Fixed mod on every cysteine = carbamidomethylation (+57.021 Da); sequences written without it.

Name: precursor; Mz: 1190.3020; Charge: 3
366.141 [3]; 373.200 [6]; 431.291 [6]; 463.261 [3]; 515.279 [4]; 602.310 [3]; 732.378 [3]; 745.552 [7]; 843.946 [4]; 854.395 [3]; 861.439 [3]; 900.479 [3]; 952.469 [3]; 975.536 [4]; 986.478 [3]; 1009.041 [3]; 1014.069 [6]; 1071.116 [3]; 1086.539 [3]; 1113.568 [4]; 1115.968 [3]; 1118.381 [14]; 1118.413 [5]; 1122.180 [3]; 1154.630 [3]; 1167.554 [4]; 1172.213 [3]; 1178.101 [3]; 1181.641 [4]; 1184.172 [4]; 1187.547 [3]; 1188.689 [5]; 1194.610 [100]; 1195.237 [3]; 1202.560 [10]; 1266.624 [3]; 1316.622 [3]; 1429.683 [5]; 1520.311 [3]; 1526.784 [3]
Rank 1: VLESTPEVVSLLLAGLEYLINISYVDDTEVFK (low, 60%); or something else (low, 40%)
Observed mass: 3567.884 Da
Annotated peaks:
ion	m/z
y10	1202.560
y12	1429.683
y8	952.469
b11	1154.630
y19-NH3²⁺	1086.539
y27²⁺	1520.311

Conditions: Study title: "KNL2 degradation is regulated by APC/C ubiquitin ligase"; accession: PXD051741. The biological material was derived from Arabidopsis thaliana. Sample details: extract: IgG bead affinity purification, in-gel tryptic digest. Enzyme used for proteolysis: trypsin. Acquisition was done on maXis.